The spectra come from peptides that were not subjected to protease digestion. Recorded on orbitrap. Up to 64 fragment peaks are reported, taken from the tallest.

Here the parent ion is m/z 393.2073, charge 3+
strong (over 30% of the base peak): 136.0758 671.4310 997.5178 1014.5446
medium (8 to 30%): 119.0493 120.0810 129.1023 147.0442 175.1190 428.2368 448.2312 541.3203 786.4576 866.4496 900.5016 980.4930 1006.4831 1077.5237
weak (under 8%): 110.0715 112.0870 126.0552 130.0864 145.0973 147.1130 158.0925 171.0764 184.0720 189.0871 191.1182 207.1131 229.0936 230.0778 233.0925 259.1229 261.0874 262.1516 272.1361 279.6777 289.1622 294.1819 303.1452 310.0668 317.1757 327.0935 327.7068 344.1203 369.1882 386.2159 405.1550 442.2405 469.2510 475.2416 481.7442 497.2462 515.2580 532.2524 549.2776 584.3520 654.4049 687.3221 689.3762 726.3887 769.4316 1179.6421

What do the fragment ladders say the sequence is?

With a charge of 3+, the precursor at m/z 393.2073 amounts to 1176.600 Da as a neutral molecule.

For the y series, read from the C-terminus and start from water plus a proton (19.018):
y1 175.1190: +156.1012 = R
y2 289.1622: +114.0432 = N
y ion 671.4310: +382.2688 = unidentified residues
y ion 786.4576: +115.0266 = D
y ion 900.5016: +114.0440 = N
y ion 1014.5446: +114.0430 = N
The whole peptide (MH+) lies 163.06 above the last y ion, matching Y

What the steps support is YNND[382.2688 Da]NR; they leave the rest open.

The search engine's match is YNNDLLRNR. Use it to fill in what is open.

382.2688: LLR, 382.269 by calculation
Its calculated mass is 1176.600 Da, and the precursor gives 1176.600.

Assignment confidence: 99%
Explained peaks:
ion	m/z
immonium R-17	112.09
immonium Y	136.08
y1-17	158.09
y1	175.12
int(NN)	229.09
int(ND)	230.08
b2-17	261.09
y2-17	272.14
y4^2	279.68
y2	289.16
y5-17^2	327.71
int(NND)	344.12
y3-17	428.24
y7-17^2	442.24
y4-17	541.32
y5-17	654.40
y5	671.43
y6-17	769.43
y6	786.46
y7	900.50
y8-17	997.52
y8	1014.54
Probable second peptide in the scan: TAYRPDWNR/3 at m/z 393.53, with y3 475.24, y5 687.32, y7 1006.48, y8 1077.52